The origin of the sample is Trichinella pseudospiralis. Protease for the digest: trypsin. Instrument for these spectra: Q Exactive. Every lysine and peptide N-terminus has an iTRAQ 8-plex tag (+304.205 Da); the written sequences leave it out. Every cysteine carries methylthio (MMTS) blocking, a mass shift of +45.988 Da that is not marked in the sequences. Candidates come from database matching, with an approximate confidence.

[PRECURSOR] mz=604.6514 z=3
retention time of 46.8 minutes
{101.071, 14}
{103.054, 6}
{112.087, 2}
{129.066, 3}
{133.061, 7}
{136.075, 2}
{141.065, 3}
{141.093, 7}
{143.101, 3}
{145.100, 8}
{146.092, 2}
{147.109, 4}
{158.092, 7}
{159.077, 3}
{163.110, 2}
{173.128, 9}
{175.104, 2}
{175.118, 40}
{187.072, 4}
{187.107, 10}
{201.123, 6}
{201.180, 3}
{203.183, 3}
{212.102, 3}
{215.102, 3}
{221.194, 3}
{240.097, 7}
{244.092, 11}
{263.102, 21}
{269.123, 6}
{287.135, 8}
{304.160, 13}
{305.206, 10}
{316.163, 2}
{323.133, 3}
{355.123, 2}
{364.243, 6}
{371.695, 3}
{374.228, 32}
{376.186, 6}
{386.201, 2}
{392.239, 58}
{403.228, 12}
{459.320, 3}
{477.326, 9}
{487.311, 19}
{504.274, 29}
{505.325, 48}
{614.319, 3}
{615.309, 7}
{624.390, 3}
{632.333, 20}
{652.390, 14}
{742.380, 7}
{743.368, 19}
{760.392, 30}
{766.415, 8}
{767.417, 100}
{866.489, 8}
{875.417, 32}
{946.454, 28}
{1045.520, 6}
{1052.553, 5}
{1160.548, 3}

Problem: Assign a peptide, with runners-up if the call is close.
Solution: SIFDVADQQTVER
Est. probability: 0.99
Alternative assignments: none

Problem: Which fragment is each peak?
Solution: 767.417 = b4; 392.239 = b1; 505.325 = b2; 175.118 = y1; 875.417 = y7; 760.392 = y6; 504.274 = y4; 946.454 = y8; 263.102 = internal FD; 632.333 = y5; 743.368 = y6-NH3; 487.311 = b2-H2O; 652.390 = b3; 101.071 = Imm-Q; 304.160 = y2; 403.228 = y3; 244.092 = internal DQ; 187.107 = internal DV-CO; 477.326 = a2; 173.128 = internal TV-CO; 287.135 = y2-NH3; 866.489 = b5; 158.092 = y1-NH3; 742.380 = y6-H2O; 615.309 = y5-NH3; 1045.520 = y9; 201.123 = internal TV; 376.186 = internal IFD; 1052.553 = b7; 187.072 = internal AD; 371.695 = y6-H2O²⁺; 1160.548 = y10; 159.077 = internal AD-CO; 614.319 = y5-H2O; 215.102 = internal DV; 112.087 = Imm-R-NH3; 386.201 = y3-NH3

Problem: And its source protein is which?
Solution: Uncharacterized protein (T4A_4400, A0A0V1ENT4), residues 314 to 326 (not unique: other genes encoding it, 5).